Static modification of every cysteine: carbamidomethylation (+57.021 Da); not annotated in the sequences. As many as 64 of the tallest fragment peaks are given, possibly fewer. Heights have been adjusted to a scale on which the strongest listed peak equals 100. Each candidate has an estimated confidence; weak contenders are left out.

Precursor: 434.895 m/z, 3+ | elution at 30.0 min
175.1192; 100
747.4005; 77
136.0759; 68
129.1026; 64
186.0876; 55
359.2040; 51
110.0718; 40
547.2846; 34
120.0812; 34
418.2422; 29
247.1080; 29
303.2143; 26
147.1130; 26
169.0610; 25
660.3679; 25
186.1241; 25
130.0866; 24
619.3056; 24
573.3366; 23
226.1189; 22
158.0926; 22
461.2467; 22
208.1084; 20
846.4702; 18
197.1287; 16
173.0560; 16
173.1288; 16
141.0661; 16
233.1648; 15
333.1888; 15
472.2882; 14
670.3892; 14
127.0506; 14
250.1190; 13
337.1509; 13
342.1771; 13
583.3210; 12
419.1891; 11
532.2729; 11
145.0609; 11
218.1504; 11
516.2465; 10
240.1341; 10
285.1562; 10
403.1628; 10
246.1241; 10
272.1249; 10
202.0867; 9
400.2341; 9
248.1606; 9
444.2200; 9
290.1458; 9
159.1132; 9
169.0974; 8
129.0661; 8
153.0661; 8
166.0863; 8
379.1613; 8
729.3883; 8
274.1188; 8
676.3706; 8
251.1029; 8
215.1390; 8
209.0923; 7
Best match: VAVADYVEPSPR (favoured, 75%)
Precursor neutral mass: 1301.663 Da
Labelled peaks: 136.0759 -> imm(Y); 158.0926 -> y1-NH3; 175.1192 -> y1; 342.1771 -> y3-NH3; 359.2040 -> y3; 619.3056 -> b6

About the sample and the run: Biological source: Mus musculus. Recorded for this sample: strain: C57BL/6J; material: isolated lung alveolar type 2 cells; genotype: Sftpc I73T knock-in (I73T/CreERT). Cleaved with trypsin. The mass spectrometer used was Q Exactive HF, with HCD as the fragmentation method.